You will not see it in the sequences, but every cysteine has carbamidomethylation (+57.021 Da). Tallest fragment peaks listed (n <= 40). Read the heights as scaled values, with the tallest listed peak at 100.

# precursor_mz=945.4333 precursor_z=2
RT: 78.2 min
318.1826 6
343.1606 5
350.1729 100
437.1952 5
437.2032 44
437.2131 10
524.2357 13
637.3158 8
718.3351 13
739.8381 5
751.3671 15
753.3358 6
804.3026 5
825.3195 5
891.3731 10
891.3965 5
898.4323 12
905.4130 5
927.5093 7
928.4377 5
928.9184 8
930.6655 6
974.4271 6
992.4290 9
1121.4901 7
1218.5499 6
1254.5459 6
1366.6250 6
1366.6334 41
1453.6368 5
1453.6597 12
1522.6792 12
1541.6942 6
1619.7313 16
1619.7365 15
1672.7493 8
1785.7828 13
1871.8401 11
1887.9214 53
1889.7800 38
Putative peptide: FAVGDGTQDTFNLSSPAY (90%)
Calculated mass: 1888.8479 Da
Precursor mass error: +2.2 ppm
Matched intensity: 49%
From protein: Baseplate J family protein (A0AB39AI81)
Protein positions: 437-454
Measured neutral mass: 1888.852 Da
Fragment ions: b3 at 318.1826; int AVGD at 343.1606; y3 at 350.1729; y4 at 437.2032; y5 at 524.2357; y6 at 637.3158; y7 at 751.3671; b9 at 891.3731; y8 at 898.4323; b10-H2O at 974.4271; b10 at 992.4290; b11-H2O at 1121.4901; b13 at 1366.6250; b14 at 1453.6597; b15-H2O at 1522.6792; b16-H2O at 1619.7313

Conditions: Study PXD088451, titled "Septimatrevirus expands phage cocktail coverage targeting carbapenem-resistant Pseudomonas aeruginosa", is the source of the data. Proteins were cut into peptides with trypsin. The data come from timsTOF HT.